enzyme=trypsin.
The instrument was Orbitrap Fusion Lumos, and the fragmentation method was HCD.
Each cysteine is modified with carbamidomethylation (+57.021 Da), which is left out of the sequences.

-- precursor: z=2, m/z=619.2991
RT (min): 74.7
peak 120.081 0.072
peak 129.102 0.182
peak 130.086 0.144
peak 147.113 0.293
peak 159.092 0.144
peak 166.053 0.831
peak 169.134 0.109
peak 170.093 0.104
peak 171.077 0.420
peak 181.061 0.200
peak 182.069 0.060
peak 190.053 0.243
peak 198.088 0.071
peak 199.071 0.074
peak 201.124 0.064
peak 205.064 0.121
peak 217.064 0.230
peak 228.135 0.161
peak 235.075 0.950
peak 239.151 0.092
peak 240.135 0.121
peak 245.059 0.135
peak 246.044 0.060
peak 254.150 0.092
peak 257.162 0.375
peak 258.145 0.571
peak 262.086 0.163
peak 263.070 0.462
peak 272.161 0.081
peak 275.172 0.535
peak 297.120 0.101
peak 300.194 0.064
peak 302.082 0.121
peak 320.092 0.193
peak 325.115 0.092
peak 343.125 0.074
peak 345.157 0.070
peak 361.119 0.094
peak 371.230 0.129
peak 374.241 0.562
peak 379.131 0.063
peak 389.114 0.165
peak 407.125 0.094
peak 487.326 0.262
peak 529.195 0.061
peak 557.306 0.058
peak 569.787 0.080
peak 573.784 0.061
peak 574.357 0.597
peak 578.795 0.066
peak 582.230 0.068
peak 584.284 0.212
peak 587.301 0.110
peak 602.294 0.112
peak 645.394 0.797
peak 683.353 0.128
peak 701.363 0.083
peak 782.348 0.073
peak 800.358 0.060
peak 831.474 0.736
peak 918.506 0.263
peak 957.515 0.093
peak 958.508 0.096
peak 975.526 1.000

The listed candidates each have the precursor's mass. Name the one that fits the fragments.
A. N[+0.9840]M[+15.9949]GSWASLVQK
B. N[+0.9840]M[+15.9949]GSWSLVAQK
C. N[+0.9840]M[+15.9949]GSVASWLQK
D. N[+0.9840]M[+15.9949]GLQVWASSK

A, which is N[+0.9840]M[+15.9949]GSWASLVQK. The matched b and y ions number 12 for A, 9 for B, 8 for C and 5 for D.

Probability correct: 99%
Ion assignments: 129.10 -> y1-H2O, 130.09 -> y1-NH3, 147.11 -> y1, 159.09 -> W immonium, 199.07 -> b2-CH4SO, 201.12 -> internal-SL, 205.06 -> internal-M[+15.9949]G, 228.14 -> internal-VQ, 235.08 -> a2, 245.06 -> b2-H2O, 246.04 -> b2-NH3, 254.15 -> internal-ASL-H2O, 257.16 -> y2-H2O, 258.15 -> y2-NH3, 263.07 -> b2, 272.16 -> internal-ASL, 275.17 -> y2, 300.19 -> internal-SLV, 302.08 -> b3-H2O, 320.09 -> b3, 343.13 -> b4-CH4SO, 345.16 -> internal-SWA, 371.23 -> internal-ASLV, 374.24 -> y3, 379.13 -> a4, 389.11 -> b4-H2O, 407.13 -> b4, 487.33 -> y4, 574.36 -> y5, 587.30 -> precursor-CH4SO^2+, 645.39 -> y6, 800.36 -> b8-CH4SO, 831.47 -> y7, 918.51 -> y8, 957.52 -> y9-H2O, 958.51 -> y9-NH3, 975.53 -> y9